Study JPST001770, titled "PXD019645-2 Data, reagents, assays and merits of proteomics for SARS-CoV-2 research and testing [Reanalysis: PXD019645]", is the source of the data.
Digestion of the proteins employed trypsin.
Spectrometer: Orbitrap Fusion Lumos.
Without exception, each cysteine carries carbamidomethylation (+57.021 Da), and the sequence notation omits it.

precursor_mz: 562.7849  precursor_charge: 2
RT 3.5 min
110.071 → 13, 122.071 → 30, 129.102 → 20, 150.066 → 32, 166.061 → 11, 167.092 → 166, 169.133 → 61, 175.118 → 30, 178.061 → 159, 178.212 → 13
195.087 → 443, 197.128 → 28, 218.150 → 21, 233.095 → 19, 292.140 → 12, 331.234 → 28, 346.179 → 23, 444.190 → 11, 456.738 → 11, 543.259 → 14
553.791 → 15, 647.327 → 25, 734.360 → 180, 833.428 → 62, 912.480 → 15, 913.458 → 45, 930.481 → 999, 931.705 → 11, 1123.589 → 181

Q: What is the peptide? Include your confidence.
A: GHPVSCVVNR
Est. probability: 99%
Close rivals: none

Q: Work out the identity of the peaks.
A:
- imm. H, 110.071
- a(2), 167.092
- int PV-CO, 169.133
- y(1), 175.118
- b(2), 195.087
- int PV, 197.128
- b(3), 292.140
- int PVSC, 444.190
- y(8)-H2O++, 456.738
- int PVSCV, 543.259
- y(5), 647.327
- y(6), 734.360
- y(7), 833.428
- y(8)-NH3, 913.458
- y(8), 930.481

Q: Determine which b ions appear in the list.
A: b2 and b3.

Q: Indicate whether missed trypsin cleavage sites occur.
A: Zero missed sites.